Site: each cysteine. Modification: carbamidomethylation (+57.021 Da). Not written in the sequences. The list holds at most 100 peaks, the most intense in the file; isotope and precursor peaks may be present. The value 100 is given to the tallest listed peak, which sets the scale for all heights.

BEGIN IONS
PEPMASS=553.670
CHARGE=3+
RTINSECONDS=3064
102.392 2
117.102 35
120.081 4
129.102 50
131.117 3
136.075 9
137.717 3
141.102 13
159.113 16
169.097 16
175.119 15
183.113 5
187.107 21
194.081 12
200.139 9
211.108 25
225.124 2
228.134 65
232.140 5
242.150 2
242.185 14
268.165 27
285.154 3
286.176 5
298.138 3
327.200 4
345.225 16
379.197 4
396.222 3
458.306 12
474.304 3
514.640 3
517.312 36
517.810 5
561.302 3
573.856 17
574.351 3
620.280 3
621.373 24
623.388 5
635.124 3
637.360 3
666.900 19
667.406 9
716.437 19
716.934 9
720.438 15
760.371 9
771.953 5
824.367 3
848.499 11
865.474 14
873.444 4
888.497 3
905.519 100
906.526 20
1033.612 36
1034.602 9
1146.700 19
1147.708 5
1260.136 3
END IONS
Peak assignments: 175.12 y1, 232.14 y2, 345.23 y3, 458.31 y4, 621.37 y5, 720.44 y6, 848.50 y7, 905.52 y8, 1033.61 y9, 517.31 y9(2+), 1146.70 y10, 573.86 y10(2+), 623.39 y11(2+), 666.90 y12(2+), 716.44 y13(2+), 228.13 b2, 327.20 b3, 888.50 y8-NH3, 771.95 y14-NH3(2+), 211.11 b2-NH3, 396.22 b4-H2O, 200.14 a2, 159.11 internal-VS-CO, 169.10 internal-VS-H2O, 187.11 internal-VS, 242.19 internal-LK, 268.17 internal-VSV-H2O, 285.15 internal-GQV, 286.18 internal-VSV, 136.08 Imm-Y, 517.81 y9(2+) iso1, 667.41 y12(2+) iso1, 716.93 y13(2+) iso1, 906.53 y8 iso1, 1147.71 y10 iso1
Leading candidate: VQVSVLKGQVYILGR
Conf.: 99%
Modifications: none; Chemical formula: C76H131N21O20; Intensity explained: 76%; Bonds covered: 13 of 14; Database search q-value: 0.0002; Precursor neutral mass: 1657.988 Da; Order taken from the database: V1-Q2

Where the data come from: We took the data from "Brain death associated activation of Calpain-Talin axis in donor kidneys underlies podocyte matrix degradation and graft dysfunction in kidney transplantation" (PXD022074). Organism: Homo sapiens. Enzymatic digestion was performed using trypsin. Acquisition was done on Q Exactive HF.